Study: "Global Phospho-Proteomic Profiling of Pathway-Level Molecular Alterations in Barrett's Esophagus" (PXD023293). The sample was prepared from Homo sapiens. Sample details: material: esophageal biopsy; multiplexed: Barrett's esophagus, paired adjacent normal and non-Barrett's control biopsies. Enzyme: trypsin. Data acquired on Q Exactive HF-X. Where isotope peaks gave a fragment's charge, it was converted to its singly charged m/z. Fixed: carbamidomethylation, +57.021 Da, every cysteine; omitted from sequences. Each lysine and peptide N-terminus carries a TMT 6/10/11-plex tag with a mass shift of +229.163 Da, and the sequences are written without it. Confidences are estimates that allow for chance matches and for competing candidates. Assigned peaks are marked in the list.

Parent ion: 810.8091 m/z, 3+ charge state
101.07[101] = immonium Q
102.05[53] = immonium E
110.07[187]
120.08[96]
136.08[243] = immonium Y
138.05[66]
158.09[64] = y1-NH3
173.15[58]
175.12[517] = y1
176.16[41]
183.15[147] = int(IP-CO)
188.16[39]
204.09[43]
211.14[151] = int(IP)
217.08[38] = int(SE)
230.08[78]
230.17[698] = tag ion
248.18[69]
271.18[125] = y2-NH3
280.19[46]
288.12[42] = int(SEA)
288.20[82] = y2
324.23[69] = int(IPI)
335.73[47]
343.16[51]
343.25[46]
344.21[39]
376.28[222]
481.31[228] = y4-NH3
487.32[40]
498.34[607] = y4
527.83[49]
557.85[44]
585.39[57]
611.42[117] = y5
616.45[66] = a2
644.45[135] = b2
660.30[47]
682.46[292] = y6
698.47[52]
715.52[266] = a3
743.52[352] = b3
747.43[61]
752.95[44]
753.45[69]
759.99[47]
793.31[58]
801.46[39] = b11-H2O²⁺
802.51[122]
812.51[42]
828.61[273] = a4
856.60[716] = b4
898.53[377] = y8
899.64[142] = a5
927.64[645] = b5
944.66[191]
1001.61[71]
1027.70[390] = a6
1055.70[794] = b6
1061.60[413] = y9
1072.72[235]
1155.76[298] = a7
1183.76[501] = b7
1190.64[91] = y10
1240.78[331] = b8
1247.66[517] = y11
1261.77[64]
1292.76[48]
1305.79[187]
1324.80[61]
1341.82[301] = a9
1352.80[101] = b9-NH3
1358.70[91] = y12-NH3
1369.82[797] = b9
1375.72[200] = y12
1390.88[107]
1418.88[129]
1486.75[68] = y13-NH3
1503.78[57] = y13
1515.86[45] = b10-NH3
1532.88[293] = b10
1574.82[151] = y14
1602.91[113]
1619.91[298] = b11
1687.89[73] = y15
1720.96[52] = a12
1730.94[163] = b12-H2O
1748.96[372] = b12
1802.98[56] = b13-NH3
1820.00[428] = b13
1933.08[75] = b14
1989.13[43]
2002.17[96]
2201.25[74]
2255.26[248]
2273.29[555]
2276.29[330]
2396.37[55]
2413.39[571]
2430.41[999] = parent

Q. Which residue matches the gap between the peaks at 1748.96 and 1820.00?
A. The gap is 71.04, which matches alanine (A), residue mass 71.04.

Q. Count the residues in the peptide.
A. Its length is 18 residues.

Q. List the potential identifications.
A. GKVLAQQGEYSEAIPILR, 99%